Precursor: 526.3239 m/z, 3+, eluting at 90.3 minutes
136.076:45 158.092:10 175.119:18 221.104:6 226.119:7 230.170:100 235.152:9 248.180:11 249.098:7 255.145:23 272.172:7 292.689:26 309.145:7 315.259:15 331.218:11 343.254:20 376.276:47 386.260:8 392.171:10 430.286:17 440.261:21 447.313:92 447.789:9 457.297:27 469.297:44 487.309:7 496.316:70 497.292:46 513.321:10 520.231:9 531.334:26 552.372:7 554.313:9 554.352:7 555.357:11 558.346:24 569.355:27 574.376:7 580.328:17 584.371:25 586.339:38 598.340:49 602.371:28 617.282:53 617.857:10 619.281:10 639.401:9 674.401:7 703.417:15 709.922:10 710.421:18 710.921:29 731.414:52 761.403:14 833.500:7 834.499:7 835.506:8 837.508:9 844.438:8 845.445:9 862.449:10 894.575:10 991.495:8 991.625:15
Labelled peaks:
175.119: y1
272.172: y2
440.261: y4
894.575: y6
447.789: y6²⁺
991.625: y7
496.316: y7²⁺
617.857: y9²⁺
343.254: b1
457.297: b2
586.339: b3
569.355: b6²⁺
158.092: y1-NH3
255.145: y2-NH3
315.259: a1
558.346: a3
552.372: internal PPK[+229.1629]
230.170: tag ion
Best hit: [+229.1629]-INEPPK[+229.1629]PAPR
Chance of being right: 0.99
Mods: a TMT 6/10/11-plex tag on the N-terminus and a TMT 6/10/11-plex tag on K6 | Molecular formula: C66[13C]8H123N17[15N]2O18 | Theoretical neutral mass: 1575.9503 Da | Intensity explained: 34% | Backbone bonds with an ion: 7 of 9 | From protein: Disabled homolog 2 (DAB2, P98082) | Location: 711-720 | Organism: Homo sapiens | Neutral mass: 1575.950 Da | Order taken from the database: P5-K6, P7-A8
Another precursor seems to contribute: [+229.1629]-TVTAEVQPQC[+57.0215]GR [z=3] - y3 392.171, b2 430.286, y4 520.231, b3 531.334, b4 602.371, y5 617.282, b5 731.414

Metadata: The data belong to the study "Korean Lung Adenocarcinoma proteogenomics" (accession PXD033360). The specimen is from Homo sapiens. Conditions of this sample: material: lung tissue; clinical group: never-smoker lung adenocarcinoma without EGFR or ALK alteration; extract: tryptic peptides, high-pH reversed-phase fraction, global proteome; fraction: 3. Protein digestion was performed with trypsin. Peptides were fragmented with HCD and the spectra were recorded on Q Exactive.